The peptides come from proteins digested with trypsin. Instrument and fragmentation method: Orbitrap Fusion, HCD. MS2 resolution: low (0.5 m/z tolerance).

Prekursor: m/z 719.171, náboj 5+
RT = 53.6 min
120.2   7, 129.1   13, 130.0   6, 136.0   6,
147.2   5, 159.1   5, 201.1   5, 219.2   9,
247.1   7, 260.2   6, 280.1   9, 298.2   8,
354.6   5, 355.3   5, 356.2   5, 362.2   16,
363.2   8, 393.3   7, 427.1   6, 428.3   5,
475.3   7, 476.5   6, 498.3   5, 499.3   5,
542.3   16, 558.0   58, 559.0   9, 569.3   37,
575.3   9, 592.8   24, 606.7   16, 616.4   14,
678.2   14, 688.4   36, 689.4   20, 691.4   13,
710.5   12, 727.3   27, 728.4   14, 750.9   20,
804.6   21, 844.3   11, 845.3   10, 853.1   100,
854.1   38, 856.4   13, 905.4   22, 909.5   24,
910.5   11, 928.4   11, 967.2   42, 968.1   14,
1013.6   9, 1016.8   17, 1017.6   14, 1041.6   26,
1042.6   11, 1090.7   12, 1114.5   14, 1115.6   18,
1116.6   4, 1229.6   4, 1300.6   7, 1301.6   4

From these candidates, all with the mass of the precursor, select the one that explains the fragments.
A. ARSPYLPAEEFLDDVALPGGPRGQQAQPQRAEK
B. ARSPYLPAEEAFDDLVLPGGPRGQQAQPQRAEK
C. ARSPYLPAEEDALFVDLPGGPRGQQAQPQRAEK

The answer is C.

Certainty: firm, 99%
Annotated peaks:
120.2 → F immonium
129.1 → y1-H2O
136.0 → Y immonium
147.2 → y1
298.2 → b3-NH3
393.3 → b7(2+)
558.0 → b10(2+)
569.3 → y16(3+)
575.3 → b5
678.2 → y19(3+)
688.4 → b6
689.4 → b6+i
710.5 → y6-H2O
727.3 → y20(3+)
804.6 → y15(2+)
853.1 → y16(2+)
856.4 → y7 or b8
909.5 → y17(2+) or y8-H2O
967.2 → y18(2+)
1016.8 → y19(2+)
1114.5 → b10
1229.6 → b11
1300.6 → b12
1301.6 → b12+i